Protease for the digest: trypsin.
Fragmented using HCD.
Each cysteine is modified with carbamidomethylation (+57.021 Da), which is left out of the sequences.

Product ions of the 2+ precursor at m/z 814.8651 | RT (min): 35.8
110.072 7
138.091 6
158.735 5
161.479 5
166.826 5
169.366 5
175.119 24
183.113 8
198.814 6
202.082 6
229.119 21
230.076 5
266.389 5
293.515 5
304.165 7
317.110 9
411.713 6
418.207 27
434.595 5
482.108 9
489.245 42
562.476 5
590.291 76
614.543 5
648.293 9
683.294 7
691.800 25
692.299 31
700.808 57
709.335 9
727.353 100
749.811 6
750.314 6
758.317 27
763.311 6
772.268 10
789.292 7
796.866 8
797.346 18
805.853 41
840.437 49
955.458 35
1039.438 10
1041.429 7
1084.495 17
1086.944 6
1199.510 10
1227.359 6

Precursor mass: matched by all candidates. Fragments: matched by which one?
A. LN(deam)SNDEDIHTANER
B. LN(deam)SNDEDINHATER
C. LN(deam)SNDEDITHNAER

The answer is A, LN(deam)SNDEDIHTANER.

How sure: confident
Peak labels:
175.119,y1
304.165,y2
418.207,y3
489.245,y4
590.291,y5
727.353,y6
840.437,y7
955.458,y8
1084.495,y9
700.808,y12^2
758.317,y13^2
229.119,b2
789.292,b7
1039.438,b9
709.335,y6-H2O
411.713,y7-H2O^2
648.293,y11-H2O^2
691.800,y12-H2O^2
692.299,y12-NH3^2
749.811,y13-NH3^2
772.268,b7-NH3
805.853,prec-H2O^2
202.082,int(SN)
230.076,int(ND)
317.110,int(N(deam)SN)
110.072,immonium H
750.314,y13-NH3^2 13C